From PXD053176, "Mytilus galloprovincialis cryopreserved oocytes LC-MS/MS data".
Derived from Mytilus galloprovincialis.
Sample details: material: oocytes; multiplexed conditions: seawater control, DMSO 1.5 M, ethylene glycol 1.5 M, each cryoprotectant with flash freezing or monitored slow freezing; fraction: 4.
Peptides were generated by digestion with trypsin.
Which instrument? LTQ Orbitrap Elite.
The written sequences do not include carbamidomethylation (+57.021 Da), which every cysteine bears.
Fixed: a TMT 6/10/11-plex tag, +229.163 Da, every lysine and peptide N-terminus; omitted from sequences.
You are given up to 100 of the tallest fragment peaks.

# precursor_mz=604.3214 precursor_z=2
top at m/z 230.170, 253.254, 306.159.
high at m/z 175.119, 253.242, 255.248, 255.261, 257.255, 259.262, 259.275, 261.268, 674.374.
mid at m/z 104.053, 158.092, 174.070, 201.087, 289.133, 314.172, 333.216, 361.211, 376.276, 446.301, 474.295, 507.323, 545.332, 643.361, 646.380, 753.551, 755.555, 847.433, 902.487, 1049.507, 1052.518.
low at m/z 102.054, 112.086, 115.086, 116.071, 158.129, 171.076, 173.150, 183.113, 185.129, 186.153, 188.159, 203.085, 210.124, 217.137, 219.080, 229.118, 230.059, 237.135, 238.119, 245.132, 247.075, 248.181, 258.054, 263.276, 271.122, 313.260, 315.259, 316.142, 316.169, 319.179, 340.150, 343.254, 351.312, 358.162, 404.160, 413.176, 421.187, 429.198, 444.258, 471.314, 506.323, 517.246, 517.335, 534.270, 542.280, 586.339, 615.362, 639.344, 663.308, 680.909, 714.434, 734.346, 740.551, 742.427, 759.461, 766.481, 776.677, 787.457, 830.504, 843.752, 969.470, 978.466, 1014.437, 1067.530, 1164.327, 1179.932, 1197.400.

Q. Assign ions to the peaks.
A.
175.12 y1
306.16 y2
421.19 y3
534.27 y4
663.31 y5
734.35 y6
847.43 y7
361.21 b1
474.30 b2
545.33 b3
674.37 b4
787.46 b5
902.49 b6
158.09 y1-NH3
289.13 y2-NH3
404.16 y3-NH3
517.25 y4-NH3
333.22 a1
446.30 a2
517.34 a3
646.38 a4
759.46 a5
314.17 internal LAE
340.15 internal ELD-H2O
358.16 internal ELD
429.20 internal AELD
102.05 immonium E
104.05 immonium M
112.09 immonium R-NH3
230.17 intact tag

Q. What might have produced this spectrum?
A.
1. MLAELDMR, 0.99

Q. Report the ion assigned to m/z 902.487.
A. The annotation at m/z 902.487 is b6, which stands for the first 6 residues (MLAELD), charge 1+.

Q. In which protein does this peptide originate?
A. RNA helicase (MGAL_10B028600, A0A8B6HFM6), residues 229 to 236.